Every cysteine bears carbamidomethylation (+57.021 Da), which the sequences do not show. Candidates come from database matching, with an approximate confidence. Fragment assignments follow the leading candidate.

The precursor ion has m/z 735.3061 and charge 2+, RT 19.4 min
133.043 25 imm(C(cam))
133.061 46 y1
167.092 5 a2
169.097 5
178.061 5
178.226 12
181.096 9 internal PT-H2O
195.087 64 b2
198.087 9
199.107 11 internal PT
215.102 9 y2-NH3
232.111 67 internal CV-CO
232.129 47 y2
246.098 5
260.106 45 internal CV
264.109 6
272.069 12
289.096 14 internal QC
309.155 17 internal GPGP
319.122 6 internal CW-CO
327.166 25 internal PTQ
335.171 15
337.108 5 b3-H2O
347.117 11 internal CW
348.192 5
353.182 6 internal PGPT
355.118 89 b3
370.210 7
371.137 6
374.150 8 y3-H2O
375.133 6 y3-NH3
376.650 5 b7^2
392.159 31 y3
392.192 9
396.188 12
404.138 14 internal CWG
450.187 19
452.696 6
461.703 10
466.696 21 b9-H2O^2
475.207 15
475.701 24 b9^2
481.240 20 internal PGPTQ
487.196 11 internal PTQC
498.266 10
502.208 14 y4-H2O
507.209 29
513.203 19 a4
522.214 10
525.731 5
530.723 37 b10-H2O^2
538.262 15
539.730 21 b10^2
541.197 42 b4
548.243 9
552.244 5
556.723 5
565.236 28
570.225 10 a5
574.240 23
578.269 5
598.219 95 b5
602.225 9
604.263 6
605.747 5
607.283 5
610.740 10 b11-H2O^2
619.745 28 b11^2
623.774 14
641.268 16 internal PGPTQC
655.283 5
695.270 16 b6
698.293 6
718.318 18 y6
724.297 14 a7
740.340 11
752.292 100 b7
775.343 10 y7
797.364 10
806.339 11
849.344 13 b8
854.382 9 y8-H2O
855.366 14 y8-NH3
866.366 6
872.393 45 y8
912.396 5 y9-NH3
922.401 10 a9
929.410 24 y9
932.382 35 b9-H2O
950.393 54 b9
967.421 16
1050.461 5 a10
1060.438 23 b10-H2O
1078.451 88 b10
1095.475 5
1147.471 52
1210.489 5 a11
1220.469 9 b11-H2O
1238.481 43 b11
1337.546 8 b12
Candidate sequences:
1) GHCWGPGPTQCVN [0.99]
Mods: only the fixed ones
Molecular formula: C61H88N20O19S2
Monoisotopic mass: 1468.5976 Da
Precursor error: +0.0 ppm
Matched intensity: 76%
Bond coverage: 11 of 12
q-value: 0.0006
Protein: Receptor tyrosine-protein kinase erbB-2 (ERBB2, P04626)
Neutral mass: 1468.598 Da
Peptide ends: one end was not made by the enzyme

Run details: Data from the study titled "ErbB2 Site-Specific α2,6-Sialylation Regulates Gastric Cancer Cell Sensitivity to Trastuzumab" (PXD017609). Organism of origin: Homo sapiens. Recorded for this sample: material: ErbB2 immunoprecipitate, gel band. Cleaved with trypsin. These are HCD spectra acquired on Orbitrap Fusion.